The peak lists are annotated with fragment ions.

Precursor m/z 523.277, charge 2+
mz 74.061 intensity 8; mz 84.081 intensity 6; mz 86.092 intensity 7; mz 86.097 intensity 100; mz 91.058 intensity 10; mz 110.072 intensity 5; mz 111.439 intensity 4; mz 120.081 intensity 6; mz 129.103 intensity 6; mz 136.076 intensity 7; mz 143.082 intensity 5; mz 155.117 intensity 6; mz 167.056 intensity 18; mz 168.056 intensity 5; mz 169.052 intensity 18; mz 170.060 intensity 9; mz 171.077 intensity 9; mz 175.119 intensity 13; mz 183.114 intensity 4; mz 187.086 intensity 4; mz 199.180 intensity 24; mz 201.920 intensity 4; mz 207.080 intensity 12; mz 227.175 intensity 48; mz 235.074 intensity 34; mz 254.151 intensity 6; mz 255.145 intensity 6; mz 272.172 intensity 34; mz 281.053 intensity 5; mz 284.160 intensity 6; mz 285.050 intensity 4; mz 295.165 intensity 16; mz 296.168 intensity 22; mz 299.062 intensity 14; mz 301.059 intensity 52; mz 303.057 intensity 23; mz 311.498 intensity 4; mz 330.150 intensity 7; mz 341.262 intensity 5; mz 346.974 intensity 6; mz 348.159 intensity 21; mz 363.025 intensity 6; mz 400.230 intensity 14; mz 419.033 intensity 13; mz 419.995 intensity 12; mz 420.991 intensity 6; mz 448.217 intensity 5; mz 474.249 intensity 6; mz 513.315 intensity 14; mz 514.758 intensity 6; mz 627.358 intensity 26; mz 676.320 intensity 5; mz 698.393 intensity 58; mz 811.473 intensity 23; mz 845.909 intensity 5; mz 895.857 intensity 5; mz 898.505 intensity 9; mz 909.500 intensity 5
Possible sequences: unidentified

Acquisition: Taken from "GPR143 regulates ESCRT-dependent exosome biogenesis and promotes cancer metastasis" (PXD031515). Material from Homo sapiens was analysed. The data come from Q Exactive.